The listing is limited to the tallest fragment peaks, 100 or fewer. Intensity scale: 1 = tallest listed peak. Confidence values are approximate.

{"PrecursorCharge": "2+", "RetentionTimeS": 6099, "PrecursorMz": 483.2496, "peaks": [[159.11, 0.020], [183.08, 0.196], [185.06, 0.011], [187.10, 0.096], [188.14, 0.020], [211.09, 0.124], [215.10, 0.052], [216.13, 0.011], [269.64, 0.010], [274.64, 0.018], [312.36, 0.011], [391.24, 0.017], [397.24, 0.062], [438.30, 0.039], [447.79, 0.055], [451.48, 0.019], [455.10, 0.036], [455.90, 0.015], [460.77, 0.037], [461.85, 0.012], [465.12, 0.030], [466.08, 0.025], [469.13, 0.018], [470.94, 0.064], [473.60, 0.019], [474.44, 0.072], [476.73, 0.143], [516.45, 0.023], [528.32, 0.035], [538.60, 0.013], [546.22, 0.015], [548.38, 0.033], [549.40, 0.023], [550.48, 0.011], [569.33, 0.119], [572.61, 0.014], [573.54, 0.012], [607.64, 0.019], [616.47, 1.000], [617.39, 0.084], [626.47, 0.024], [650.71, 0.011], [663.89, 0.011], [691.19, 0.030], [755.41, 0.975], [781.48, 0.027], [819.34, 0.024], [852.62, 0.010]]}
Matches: unassigned
Observed mass: 964.485 Da

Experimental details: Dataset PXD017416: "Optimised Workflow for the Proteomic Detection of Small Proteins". Organism(s): Bacillus subtilis subsp. subtilis str. 168. Conditions of this sample: strain: 168 trp+; material: cells; extract: trypsin digest; method: LTQ Orbitrap Elite, CID. The digesting enzyme was trypsin. Peptides were fragmented with CID. Fragment masses are of low resolution, good to about 0.5 m/z.